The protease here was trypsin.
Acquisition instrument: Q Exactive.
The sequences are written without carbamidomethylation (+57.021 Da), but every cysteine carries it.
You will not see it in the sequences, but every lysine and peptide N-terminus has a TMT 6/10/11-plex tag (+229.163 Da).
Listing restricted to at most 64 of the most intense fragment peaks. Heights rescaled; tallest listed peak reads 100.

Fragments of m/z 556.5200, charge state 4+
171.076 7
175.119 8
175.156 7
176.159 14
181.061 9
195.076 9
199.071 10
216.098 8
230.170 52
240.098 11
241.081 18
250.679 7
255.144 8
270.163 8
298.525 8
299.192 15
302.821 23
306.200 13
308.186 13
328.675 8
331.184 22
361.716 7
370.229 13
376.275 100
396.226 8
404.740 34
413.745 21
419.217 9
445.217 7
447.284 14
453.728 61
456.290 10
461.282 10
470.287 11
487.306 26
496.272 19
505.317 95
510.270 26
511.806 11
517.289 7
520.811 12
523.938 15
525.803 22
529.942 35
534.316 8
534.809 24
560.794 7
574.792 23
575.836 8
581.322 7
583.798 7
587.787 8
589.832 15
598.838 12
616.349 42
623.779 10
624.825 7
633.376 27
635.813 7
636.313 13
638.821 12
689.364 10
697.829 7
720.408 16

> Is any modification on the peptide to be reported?
Yes. Reportable: phosphorylation on S3 and phosphorylation on S5.

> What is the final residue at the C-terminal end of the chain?
K, that is, lysine.

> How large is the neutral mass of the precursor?
Applying (m/z − 1.00728) × 4 yields 2222.051 Da.

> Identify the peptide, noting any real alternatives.
  RRS[Phospho]QS[Phospho]IEQESQEK: fairly high, 95%

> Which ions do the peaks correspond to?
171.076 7 ?
175.119 8 ?
175.156 7 ?
176.159 14 ?
181.061 9 ?
195.076 9 ?
199.071 10 ?
216.098 8 int. SQ
230.170 52 whole tag
240.098 11 ?
241.081 18 ?
250.679 7 ?
255.144 8 ?
270.163 8 ?
298.525 8 ?
299.192 15 ?
302.821 23 ?
306.200 13 b3-H3PO4 2+
308.186 13 y3-H2O 2+
328.675 8 ?
331.184 22 ?
361.716 7 ?
370.229 13 b4-H3PO4 2+
376.275 100 y1
396.226 8 ?
404.740 34 ?
413.745 21 ?
419.217 9 b4 2+
445.217 7 ?
447.284 14 ?
453.728 61 b5-H3PO4 2+
456.290 10 ?
461.282 10 ?
470.287 11 ?
487.306 26 y2-H2O
496.272 19 ?
505.317 95 y2
510.270 26 b6-H3PO4 2+
511.806 11 ?
517.289 7 ?
520.811 12 ?
523.938 15 ?
525.803 22 ?
529.942 35 ?
534.316 8 ?
534.809 24 ?
560.794 7 ?
574.792 23 b7-H3PO4 2+
575.836 8 ?
581.322 7 ?
583.798 7 ?
587.787 8 ?
589.832 15 ?
598.838 12 ?
616.349 42 y3-NH3
623.779 10 b7 2+
624.825 7 ?
633.376 27 y3
635.813 7 ?
636.313 13 ?
638.821 12 b8-H3PO4 2+
689.364 10 ?
697.829 7 ?
720.408 16 y4

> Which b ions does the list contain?
b4 and b7.

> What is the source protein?
Pre-mRNA-splicing factor 38B (PRPF38B, Q5VTL8), residues 525 to 537.

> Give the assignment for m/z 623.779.
The identity of the m/z 623.779 peak is b7 2+: the first 7 residues (RRSQSIE), charge 2+.

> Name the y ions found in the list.
y1, y2, y3 and y4.